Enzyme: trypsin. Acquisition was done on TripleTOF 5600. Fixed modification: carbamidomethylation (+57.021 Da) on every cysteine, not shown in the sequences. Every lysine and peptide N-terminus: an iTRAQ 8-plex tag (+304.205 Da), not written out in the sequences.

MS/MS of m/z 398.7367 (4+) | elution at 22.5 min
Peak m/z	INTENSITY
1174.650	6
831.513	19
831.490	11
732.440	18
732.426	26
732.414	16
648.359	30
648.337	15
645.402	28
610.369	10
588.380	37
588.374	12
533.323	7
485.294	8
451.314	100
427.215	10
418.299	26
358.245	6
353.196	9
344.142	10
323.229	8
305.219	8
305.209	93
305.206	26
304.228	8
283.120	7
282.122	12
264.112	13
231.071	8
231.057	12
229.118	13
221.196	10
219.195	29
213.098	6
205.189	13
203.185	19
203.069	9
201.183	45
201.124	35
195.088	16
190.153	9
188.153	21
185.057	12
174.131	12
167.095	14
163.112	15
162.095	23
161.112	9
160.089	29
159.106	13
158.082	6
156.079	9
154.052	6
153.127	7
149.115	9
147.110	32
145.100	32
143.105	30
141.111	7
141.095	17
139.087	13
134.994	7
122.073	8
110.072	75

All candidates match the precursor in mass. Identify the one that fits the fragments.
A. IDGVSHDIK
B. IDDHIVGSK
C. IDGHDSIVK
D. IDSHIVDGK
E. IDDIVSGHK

Answer: E, IDDIVSGHK.

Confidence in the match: 0.99
Annotated peaks:
- Imm-H, 110.072
- internal SGH-18, 264.112
- internal SGH, 282.122
- b1, 418.299
- y1, 451.314
- b2, 533.323
- y2, 588.380
- y3, 645.402
- b3, 648.359
- y4, 732.426
- y5, 831.490
- y8, 1174.650